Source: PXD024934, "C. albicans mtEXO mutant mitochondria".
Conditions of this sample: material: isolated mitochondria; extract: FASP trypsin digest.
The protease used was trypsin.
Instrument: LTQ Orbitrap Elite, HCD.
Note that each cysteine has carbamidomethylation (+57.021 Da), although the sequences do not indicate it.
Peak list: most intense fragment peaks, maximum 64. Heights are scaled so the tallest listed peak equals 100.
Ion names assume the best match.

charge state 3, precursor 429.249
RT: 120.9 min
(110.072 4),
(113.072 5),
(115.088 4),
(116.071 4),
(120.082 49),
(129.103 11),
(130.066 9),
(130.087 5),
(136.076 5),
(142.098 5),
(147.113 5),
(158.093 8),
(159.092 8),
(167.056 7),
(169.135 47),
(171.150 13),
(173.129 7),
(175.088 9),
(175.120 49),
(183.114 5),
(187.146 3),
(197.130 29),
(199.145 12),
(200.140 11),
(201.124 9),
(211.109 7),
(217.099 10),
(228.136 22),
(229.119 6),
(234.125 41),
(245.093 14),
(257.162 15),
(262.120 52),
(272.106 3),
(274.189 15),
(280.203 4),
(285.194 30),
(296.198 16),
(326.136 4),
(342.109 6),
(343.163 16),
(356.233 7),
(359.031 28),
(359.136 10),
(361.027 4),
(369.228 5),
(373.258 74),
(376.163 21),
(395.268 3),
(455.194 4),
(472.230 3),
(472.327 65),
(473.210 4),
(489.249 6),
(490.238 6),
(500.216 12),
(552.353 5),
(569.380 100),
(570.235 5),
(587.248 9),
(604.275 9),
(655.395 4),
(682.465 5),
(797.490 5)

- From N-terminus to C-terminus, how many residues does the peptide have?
  Length: 11 residues.

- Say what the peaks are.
  y1 +R = 175.120; y2 +V = 274.189; y3 +V = 373.258; y4 +V = 472.327; y5 +P = 569.380; y5^2 = 285.194; y6 +I = 682.465; y7 +D = 797.490; b2 +NF = 262.120; b3 +N = 376.163; b4 +L = 489.249; b5 +D = 604.275; y1-NH3 = 158.093; y2-NH3 = 257.162; y3-NH3 = 356.233; y5-NH3 = 552.353; b2-NH3 = 245.093; b3-NH3 = 359.136; b5-NH3 = 587.248; a2 = 234.125; int(PV-CO) = 169.135; int(VV-CO) = 171.150; int(PV) = 197.130; int(VV) = 199.145; int(NL-CO) = 200.140; int(LD-CO) = 201.124; int(NL) = 228.136; int(LD) = 229.119; int(PVV) = 296.198; int(NLD) = 343.163; int(PVVV) = 395.268; immonium F = 120.082

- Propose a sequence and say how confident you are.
  NFNLDIPVVVR, very high, 99%

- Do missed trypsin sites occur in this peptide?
  No site was missed.

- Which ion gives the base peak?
  The ion at m/z 569.380 is y5, corresponding to the last 5 residues (PVVVR), charge 1+.

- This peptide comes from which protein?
  Succinate--CoA ligase [ADP-forming] subunit beta, mitochondrial (LSC2, A0A1D8PTB5), residues 364 to 374.

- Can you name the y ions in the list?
  y1, y2, y3, y4, y5, y6 and y7.